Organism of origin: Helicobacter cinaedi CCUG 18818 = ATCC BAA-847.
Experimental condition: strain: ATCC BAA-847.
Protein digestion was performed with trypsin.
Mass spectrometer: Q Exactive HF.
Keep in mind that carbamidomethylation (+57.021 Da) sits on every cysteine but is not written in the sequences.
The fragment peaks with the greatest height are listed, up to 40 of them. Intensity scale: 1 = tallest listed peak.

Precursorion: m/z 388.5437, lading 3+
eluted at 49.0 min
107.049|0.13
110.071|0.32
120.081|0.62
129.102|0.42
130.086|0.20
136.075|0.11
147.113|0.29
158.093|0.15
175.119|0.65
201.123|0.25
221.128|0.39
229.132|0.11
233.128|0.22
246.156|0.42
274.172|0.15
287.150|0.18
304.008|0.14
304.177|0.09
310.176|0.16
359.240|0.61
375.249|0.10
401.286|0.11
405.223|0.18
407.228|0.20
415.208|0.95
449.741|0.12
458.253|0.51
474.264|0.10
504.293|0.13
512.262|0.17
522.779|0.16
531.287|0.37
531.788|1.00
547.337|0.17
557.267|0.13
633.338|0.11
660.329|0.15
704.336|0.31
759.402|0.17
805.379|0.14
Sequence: TFRVEGDIAR (prob. 0.99)
Mods: none
Calculated mass: 1162.6095 Da
Mass error: -0.2 ppm
Share of listed intensity explained: 57%
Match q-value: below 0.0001
Order taken from the database: none
Marked peaks: imm. F at 120.081, y1-NH3 at 158.093, y1 at 175.119, a2 at 221.128, y2-NH3 at 229.132, y2 at 246.156, int FR at 304.177, y3 at 359.240, b3 at 405.223, y8-NH3++ at 449.741, y8++ at 458.253, y4 at 474.264, b4 at 504.293, y9-H2O++ at 522.779, y5 at 531.287, y9++ at 531.788, b5 at 633.338, y6 at 660.329, y7 at 759.402, b7 at 805.379